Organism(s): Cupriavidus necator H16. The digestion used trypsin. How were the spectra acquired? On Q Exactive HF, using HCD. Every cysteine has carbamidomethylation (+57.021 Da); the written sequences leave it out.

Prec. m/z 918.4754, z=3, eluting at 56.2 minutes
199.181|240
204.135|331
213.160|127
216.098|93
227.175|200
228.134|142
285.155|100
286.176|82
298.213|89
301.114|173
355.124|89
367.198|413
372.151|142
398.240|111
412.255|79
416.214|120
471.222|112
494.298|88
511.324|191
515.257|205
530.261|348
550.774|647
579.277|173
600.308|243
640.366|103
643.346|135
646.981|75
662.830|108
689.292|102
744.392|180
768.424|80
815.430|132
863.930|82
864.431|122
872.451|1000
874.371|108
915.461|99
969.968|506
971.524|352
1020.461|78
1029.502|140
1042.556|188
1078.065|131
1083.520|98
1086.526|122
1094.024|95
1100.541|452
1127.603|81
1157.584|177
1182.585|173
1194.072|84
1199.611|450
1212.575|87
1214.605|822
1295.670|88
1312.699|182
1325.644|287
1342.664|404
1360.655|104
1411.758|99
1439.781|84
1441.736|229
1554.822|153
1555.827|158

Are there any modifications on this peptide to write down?
Yes (oxidation on M9).

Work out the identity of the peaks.
y2 (204.135), y3 (367.198), y4 (530.261), y5 (643.346), y6 (744.392), y7 (815.430), y8 (872.451), y9 (971.524), y10 (1042.556), y11 (1157.584), y12 (1214.605), y13 (1342.664), y14 (1441.736), y15 (1554.822), b2 (227.175), b3 (298.213), b4 (412.255), b5 (511.324), b6 (640.366), b8 (768.424), b9 (915.461), b10 (1029.502), b11 (1100.541), b12 (1199.611), b13 (1312.699), b14 (1411.758), y13-NH3 (1325.644), y13-H2O(2+) (662.830), b5-NH3 (494.298), b11-NH3 (1083.520), b12-NH3 (1182.585), b13-NH3 (1295.670), a2 (199.181), internal VL (213.160), internal VQ (228.134), internal ANV (285.155), internal ATL (286.176), internal QGD (301.114), internal QGDA (372.151), internal IANV (398.240), y15 iso1 (1555.827)

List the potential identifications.
LIANVEGAM[+15.9949]NAVLVQGDAVGATLYYGK
Confidence: 99%
Runners-up: -